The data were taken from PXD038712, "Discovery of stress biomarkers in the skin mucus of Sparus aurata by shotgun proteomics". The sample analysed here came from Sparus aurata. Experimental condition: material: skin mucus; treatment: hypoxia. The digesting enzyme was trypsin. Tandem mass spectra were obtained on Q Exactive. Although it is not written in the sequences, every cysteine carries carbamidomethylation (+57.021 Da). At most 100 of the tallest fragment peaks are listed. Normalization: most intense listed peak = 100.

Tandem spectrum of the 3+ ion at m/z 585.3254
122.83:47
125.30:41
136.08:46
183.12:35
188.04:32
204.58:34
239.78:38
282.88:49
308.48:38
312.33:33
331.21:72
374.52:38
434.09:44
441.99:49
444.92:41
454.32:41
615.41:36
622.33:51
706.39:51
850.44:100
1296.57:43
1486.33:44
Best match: AREPPALDVVIFDGVR
Assignment confidence: 0.90
PTMs: none | Error: +1.2 ppm | Explained intensity: 27% | Bond coverage: 4 of 15 | From protein: Desmoplakin b (LOC115591463, A0A671W225) | Position in protein: 1437-1452 | Protein's organism: Sparus aurata | Measured neutral mass: 1752.954 Da
Assignments: 331.21 is y3, 706.39 is y6, 622.33 is b6, 850.44 is b8